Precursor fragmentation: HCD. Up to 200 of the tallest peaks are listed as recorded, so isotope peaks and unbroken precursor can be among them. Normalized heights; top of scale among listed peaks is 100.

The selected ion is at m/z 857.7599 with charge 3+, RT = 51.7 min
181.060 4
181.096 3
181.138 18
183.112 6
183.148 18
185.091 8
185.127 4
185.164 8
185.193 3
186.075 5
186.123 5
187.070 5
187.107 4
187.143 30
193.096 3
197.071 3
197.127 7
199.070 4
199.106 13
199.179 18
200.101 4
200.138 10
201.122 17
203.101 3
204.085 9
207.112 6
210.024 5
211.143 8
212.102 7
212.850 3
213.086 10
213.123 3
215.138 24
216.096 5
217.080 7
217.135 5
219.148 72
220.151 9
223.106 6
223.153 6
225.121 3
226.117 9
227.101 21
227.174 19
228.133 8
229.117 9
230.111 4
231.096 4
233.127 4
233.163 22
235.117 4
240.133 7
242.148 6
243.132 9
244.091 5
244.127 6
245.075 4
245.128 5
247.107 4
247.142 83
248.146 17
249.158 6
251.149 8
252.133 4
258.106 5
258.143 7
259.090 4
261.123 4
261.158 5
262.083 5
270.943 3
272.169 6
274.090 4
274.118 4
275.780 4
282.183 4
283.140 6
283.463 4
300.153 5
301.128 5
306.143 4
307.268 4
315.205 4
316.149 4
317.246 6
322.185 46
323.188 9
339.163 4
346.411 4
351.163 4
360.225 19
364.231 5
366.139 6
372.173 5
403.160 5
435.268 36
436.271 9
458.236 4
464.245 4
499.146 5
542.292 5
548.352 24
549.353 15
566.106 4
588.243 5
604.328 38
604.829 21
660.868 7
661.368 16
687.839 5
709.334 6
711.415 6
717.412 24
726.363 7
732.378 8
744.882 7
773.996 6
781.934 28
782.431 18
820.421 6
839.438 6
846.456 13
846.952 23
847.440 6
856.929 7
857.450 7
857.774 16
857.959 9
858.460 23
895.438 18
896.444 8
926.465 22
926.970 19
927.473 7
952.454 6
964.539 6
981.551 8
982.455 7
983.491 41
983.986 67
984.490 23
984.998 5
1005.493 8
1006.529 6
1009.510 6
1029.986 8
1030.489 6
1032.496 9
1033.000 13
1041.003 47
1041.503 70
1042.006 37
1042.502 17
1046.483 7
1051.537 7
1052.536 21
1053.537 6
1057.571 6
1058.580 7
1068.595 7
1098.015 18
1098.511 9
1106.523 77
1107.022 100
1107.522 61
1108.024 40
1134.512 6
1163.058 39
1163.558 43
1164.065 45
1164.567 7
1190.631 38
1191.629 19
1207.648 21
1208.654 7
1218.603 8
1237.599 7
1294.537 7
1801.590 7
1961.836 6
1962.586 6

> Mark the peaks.
981.551 → y8
1207.648 → y10 +PE
604.328 → y10²⁺
660.868 → y11²⁺ +I
717.412 → y12²⁺ +L
781.934 → y13²⁺ +E
846.456 → y14²⁺ +E
926.465 → y15²⁺ +C(cam)
983.491 → y16²⁺ +N
1041.003 → y17²⁺ +D
1106.523 → y18²⁺ +M
1163.058 → y19²⁺ +I
247.142 → b2 +VF
360.225 → b3 +I
964.539 → y8-NH3
1190.631 → y10-NH3
1032.496 → y17-NH3²⁺
1098.015 → y18-NH3²⁺
1218.603 → b20-H2O²⁺
219.148 → a2
220.151 → a2 13C
248.146 → b2 13C
604.829 → y10²⁺ 13C
782.431 → y13²⁺ 13C
846.952 → y14²⁺ 13C
926.970 → y15²⁺ 13C
927.473 → y15²⁺ 13C2
983.986 → y16²⁺ 13C
984.490 → y16²⁺ 13C2
984.998 → y16²⁺ 13C3
1033.000 → y17-NH3²⁺ 13C
1041.503 → y17²⁺ 13C
1042.006 → y17²⁺ 13C2
1042.502 → y17²⁺ 13C3
1098.511 → y18-NH3²⁺ 13C
1107.022 → y18²⁺ 13C
1107.522 → y18²⁺ 13C2
1108.024 → y18²⁺ 13C3
1163.558 → y19²⁺ 13C
1164.065 → y19²⁺ 13C2
1164.567 → y19²⁺ 13C3
1191.629 → y10-NH3 13C
1208.654 → y10 13C

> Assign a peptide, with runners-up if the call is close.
{"VFIMDNC(cam)EELIPEYLNFIRGV": 0.99}

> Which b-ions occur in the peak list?
b2 and b3.

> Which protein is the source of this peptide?
Heat shock protein HSP 90-alpha (HSP90AA1, P07900), residues 368 to 388.